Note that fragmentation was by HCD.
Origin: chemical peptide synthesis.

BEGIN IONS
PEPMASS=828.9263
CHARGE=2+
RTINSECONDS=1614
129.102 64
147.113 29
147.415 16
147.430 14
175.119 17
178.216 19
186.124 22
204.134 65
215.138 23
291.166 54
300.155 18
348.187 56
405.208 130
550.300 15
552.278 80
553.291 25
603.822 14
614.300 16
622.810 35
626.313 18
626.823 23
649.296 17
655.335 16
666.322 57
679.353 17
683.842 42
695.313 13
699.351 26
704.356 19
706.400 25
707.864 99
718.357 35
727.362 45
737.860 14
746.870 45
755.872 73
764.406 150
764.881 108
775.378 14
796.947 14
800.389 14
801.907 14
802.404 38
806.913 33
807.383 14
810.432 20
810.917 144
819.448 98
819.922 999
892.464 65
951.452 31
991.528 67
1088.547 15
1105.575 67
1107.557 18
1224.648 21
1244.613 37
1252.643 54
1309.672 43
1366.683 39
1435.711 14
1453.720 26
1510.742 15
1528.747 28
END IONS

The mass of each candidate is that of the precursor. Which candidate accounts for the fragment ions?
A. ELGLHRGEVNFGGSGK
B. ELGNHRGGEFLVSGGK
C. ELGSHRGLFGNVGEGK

Answer: A

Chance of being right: 99%
Annotated peaks:
y1-H2O: 129.102
y1: 147.113
y2-H2O: 186.124
y2: 204.134
a2: 215.138
y3: 291.166
b3: 300.155
y4: 348.187
y5: 405.208
b5: 550.300
y6: 552.278
b10++: 553.291
y12-NH3++: 614.300
y12++: 622.810
b11++: 626.823
y7-NH3: 649.296
b12++: 655.335
y7: 666.322
y13++: 679.353
b13++: 683.842
y14-NH3++: 699.351
b6: 706.400
y14++: 707.864
b14-H2O++: 718.357
b14++: 727.362
b15-H2O++: 746.870
b15++: 755.872
y15++: 764.406
p-H2O++: 819.922
b8: 892.464
y10: 951.452
b9: 991.528
b10-NH3: 1088.547
b10: 1105.575
y11: 1107.557
a11: 1224.648
y12: 1244.613
b11: 1252.643
b12: 1309.672
b13: 1366.683
b14-H2O: 1435.711
b14: 1453.720
b15: 1510.742